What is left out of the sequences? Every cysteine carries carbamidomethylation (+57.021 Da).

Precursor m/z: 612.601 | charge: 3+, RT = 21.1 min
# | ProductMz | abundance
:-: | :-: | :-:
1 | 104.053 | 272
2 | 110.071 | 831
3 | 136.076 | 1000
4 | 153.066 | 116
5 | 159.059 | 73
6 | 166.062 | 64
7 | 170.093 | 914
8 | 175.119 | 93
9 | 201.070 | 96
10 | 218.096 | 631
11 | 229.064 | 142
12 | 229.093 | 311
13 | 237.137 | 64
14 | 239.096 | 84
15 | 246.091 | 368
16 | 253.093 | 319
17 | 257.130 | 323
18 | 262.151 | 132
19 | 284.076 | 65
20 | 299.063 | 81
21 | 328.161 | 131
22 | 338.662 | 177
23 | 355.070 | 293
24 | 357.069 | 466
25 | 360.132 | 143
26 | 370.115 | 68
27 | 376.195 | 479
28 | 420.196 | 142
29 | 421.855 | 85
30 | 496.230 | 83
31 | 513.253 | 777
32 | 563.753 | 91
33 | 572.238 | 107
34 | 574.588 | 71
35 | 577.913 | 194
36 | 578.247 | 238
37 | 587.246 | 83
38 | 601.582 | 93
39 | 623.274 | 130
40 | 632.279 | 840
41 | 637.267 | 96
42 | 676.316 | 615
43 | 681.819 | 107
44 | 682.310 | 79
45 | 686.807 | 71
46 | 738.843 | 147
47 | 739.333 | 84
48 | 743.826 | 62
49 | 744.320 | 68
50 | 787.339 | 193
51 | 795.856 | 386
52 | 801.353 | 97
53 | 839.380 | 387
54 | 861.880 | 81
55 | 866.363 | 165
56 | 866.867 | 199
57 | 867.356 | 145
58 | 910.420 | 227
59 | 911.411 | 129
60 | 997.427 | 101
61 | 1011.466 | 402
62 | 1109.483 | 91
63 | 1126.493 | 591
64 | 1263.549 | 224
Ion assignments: 175.12 is y1 +R; 262.15 is y2 +S; 376.20 is y3 +N; 513.25 is y4 +H; 257.13 is y4^2+; 676.32 is y5 +Y; 338.66 is y5^2+; 839.38 is y6 +Y; 420.20 is y6^2+; 910.42 is y7 +A; 1011.47 is y8 +T; 1126.49 is y9 +D; 563.75 is y9^2+; 1263.55 is y10 +H; 632.28 is y10^2+; 681.82 is y11^2+ +V; 795.86 is y13^2+ +NN; 574.59 is y14^3+ +M; 246.09 is b2 +NM; 360.13 is b3 +N; 496.23 is y4-NH3; 623.27 is y10-H2O^2+; 787.34 is y13-NH3^2+; 229.06 is b2-NH3; 218.10 is a2; 229.09 is int. NN; 253.09 is int. HD; 328.16 is int. NNV; 104.05 is Imm-M; 110.07 is Imm-H; 136.08 is Imm-Y
Putative IDs:
1) NMNNVHDTAYYHNSR - near certain
Modifications: none; Elemental formula: C76H110N26O26S; Theoretical neutral mass: 1834.7805 Da; Protein: Merozoite surface protein MSA180 (PF3D7_1014100, Q8IJQ4); Protein's organism: Plasmodium falciparum; Observed mass: 1834.781 Da; Peptide ends: one end was not made by the enzyme

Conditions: Species sampled: Plasmodium falciparum 3D7. Digested with trypsin. Acquired on Orbitrap Fusion Lumos with HCD.